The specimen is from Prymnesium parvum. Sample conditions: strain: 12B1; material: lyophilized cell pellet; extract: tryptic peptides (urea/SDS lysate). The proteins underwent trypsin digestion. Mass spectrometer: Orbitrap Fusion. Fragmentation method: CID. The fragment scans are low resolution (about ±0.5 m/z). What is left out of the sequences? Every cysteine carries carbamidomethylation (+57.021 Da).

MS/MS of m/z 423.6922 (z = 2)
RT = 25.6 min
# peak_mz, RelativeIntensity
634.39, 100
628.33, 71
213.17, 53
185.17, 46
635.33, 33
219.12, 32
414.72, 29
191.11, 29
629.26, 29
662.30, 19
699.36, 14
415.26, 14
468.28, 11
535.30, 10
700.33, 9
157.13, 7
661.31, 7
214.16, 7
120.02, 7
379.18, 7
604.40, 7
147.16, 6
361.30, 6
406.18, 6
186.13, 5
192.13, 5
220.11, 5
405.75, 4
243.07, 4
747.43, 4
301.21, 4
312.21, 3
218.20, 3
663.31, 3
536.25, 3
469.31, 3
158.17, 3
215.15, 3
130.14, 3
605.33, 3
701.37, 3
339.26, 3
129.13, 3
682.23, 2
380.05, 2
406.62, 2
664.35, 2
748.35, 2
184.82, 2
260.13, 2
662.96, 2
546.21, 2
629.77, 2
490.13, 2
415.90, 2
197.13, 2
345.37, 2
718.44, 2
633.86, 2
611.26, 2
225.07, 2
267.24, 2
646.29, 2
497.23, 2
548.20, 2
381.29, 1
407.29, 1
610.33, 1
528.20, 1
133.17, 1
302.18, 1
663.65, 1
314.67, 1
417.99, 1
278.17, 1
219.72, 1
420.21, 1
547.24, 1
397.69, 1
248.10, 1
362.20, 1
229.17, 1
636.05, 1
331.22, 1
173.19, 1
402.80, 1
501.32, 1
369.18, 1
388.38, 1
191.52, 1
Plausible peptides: {"FACSYAK": "99%"}
Elemental formula: C38H55N9O11S; Precursor mass error: -5.1 ppm; Share of listed intensity explained: 34%; Bonds covered: 5 of 6; Neutral mass: 845.370 Da
Assignments: [(147.16, "y1"), (218.20, "y2"), (468.28, "y4"), (628.33, "y5"), (699.36, "y6"), (219.12, "b2"), (379.18, "b3"), (700.33, "b6"), (129.13, "y1-H2O"), (130.14, "y1-NH3"), (361.30, "b3-H2O"), (191.11, "a2"), (414.72, "prec-H2O 2+"), (362.20, "b3-H2O iso1"), (380.05, "b3 iso1"), (469.31, "y4 iso1"), (701.37, "b6 iso1")]